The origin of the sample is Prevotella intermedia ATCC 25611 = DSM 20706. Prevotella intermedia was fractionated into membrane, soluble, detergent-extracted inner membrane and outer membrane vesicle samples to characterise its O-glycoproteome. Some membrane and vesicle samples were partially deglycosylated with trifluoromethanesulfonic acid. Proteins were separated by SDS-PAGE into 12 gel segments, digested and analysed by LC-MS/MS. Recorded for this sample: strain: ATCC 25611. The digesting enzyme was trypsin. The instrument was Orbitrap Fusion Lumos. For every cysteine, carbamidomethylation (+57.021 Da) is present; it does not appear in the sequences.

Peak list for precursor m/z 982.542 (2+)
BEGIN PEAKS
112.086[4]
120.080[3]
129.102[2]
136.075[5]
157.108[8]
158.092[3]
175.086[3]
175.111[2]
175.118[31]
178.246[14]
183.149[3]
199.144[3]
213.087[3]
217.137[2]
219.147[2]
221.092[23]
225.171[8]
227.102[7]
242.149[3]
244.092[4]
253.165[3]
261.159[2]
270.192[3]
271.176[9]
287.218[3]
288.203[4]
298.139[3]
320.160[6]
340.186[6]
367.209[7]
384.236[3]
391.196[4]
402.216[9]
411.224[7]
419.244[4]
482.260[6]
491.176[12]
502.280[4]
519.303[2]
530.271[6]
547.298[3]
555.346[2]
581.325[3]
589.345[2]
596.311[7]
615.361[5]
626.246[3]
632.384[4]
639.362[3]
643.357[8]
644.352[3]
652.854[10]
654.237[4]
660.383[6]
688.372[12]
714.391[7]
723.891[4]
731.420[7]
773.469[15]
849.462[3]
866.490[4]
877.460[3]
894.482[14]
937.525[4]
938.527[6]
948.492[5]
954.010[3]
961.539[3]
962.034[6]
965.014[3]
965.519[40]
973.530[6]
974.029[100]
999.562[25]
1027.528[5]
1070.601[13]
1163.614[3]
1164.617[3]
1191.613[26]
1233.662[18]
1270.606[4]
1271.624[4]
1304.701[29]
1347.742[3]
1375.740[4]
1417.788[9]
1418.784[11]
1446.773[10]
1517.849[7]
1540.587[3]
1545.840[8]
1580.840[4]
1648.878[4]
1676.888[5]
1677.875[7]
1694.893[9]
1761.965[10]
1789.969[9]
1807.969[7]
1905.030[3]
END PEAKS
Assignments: 175.118 -> y1, 288.203 -> y2, 419.244 -> y3, 589.345 -> y5, 773.469 -> y7, 999.562 -> y9, 1070.601 -> y10, 1233.662 -> y11, 1417.788 -> y13, 1580.840 -> y14, 1694.893 -> y15, 1807.969 -> y16, 270.192 -> b2, 384.236 -> b3, 547.298 -> b4, 660.383 -> b5, 731.420 -> b6, 894.482 -> b7, 965.519 -> b8, 1191.613 -> b10, 596.311 -> b10++, 1304.701 -> b11, 652.854 -> b11++, 1375.740 -> b12, 688.372 -> b12++, 1446.773 -> b13, 723.891 -> b13++, 1545.840 -> b14, 1676.888 -> b15, 1789.969 -> b16, 157.108 -> y1-H2O, 158.092 -> y1-NH3, 271.176 -> y2-NH3, 402.216 -> y3-NH3, 1677.875 -> y15-NH3, 253.165 -> b2-NH3, 367.209 -> b3-NH3, 530.271 -> b4-NH3, 643.357 -> b5-NH3, 714.391 -> b6-NH3, 877.460 -> b7-NH3, 948.492 -> b8-NH3, 519.303 -> a4, 632.384 -> a5, 866.490 -> a7, 937.525 -> a8, 1163.614 -> a10, 1347.742 -> a12, 1418.784 -> a13, 1517.849 -> a14, 1648.878 -> a15, 1761.965 -> a16, 973.530 -> precursor-H2O++, 974.029 -> precursor-NH3++, 227.102 -> internal PE, 242.149 -> internal AAV, 298.139 -> internal APE, 340.186 -> internal PEI, 391.196 -> internal INY, 411.224 -> internal APEI, 482.260 -> internal PEIAA, 581.325 -> internal PEIAAV, 112.086 -> R-NH3 immonium, 136.075 -> Y immonium, 1164.617 -> a10 isotope
Best match: RINYLAYAPEIAAVMLR (confidence 99%)
Intensity explained: 79%; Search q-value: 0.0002; Precursor neutral mass: 1963.069 Da; Cleavage: one end was not made by the enzyme; Order not fixed by the main ion series: P9-E10